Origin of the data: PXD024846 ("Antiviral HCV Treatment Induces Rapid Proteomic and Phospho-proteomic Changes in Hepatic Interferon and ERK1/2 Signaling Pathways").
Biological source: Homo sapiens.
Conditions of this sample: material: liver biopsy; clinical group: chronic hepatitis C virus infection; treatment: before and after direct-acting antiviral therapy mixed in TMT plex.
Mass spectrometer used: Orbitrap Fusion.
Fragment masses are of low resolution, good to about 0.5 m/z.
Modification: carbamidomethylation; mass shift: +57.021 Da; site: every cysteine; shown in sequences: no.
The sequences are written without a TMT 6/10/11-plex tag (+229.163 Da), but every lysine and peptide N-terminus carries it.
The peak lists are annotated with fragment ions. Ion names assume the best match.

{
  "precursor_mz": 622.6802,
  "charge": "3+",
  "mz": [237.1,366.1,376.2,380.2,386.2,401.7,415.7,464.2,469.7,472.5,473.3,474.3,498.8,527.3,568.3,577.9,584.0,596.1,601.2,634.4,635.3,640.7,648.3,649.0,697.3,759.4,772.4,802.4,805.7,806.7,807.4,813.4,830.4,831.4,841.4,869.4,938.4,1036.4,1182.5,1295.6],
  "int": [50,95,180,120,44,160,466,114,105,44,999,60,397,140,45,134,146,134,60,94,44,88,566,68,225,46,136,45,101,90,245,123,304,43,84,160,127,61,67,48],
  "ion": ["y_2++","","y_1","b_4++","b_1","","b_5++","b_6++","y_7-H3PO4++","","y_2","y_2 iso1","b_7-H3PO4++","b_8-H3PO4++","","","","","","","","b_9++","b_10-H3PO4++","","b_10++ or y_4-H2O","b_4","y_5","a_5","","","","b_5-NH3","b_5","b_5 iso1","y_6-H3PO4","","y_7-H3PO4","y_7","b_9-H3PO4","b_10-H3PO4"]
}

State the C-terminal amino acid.
K, lysine.

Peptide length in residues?
Length: 12 residues.

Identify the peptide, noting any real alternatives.
RIPYAPS[+79.9663]GEIPK (confidence 99%)

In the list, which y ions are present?
y1, y2, y5 and y7.